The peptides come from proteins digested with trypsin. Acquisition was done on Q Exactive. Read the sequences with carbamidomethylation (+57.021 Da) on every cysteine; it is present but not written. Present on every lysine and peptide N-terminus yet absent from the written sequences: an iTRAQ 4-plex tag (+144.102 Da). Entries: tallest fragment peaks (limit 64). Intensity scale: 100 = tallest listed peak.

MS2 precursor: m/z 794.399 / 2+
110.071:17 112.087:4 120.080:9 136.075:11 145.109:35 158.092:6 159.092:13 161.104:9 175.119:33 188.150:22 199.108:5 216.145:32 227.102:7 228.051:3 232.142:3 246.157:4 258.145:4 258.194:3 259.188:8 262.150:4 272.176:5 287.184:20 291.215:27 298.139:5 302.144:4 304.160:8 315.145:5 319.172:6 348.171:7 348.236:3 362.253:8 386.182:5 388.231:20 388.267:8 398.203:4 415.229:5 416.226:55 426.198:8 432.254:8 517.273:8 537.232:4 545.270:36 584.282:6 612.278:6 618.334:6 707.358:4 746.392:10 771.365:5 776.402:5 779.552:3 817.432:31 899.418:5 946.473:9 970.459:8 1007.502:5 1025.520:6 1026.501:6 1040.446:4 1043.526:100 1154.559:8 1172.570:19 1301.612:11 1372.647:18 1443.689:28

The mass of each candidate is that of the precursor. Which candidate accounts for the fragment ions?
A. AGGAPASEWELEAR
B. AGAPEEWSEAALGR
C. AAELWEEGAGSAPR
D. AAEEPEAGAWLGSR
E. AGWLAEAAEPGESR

Option D.

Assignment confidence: 0.99
Interpreted peaks:
112.087: imm R-NH3
145.109: cleaved tag
158.092: y1-NH3
159.092: imm W
175.119: y1
188.150: a1
199.108: internal EP-CO
216.145: b1
227.102: internal EP
258.145: internal LGS
259.188: a2
262.150: y2
287.184: b2
298.139: internal PEA
302.144: y3-NH3
315.145: internal GAW
319.172: y3
386.182: internal AGAW
388.231: a3
415.229: y4-NH3
416.226: b3
426.198: internal PEAGA
432.254: y4
517.273: a4
545.270: b4
612.278: internal PEAGAW
618.334: y5
746.392: y7
771.365: b6
817.432: y8
899.418: b8
946.473: y9
970.459: b9
1025.520: y10-H2O
1026.501: y10-NH3
1043.526: y10
1154.559: y11-H2O
1172.570: y11
1301.612: y12
1372.647: y13